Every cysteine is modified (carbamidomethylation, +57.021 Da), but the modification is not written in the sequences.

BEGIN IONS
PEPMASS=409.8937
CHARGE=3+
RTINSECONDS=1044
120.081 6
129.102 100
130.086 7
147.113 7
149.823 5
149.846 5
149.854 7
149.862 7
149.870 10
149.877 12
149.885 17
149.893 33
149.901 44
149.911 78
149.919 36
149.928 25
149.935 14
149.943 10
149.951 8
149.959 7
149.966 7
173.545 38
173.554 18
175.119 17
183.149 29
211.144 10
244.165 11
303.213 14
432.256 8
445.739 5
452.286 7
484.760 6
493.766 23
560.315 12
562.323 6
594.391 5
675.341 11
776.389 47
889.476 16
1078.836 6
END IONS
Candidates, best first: {"[Acetyl]-AKPLTDQEKR": "75%", "AK[Acetyl]PLTDQEKR": "20%"}
From protein: Glycogen phosphorylase, liver form (Pygl, Q9ET01) | Organism: Mus musculus
What each peak is for the first candidate:
175.119,y1
303.213,y2
432.256,y3
452.286,b4
484.760,y8-H2O^2+
493.766,y8^2+
560.315,y4
675.341,y5
776.389,y6
889.476,y7

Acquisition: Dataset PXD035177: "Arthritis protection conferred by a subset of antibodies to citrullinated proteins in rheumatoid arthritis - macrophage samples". Source organism: Mus musculus. Sample conditions: material: macrophage protein extract; treatment: LPS stimulation overnight; dose: 500 ng/ml LPS; extract: immunoprecipitation with biotinylated monoclonal antibody. Digestion protease: trypsin. Spectra from Orbitrap Fusion Lumos, fragmentation method HCD.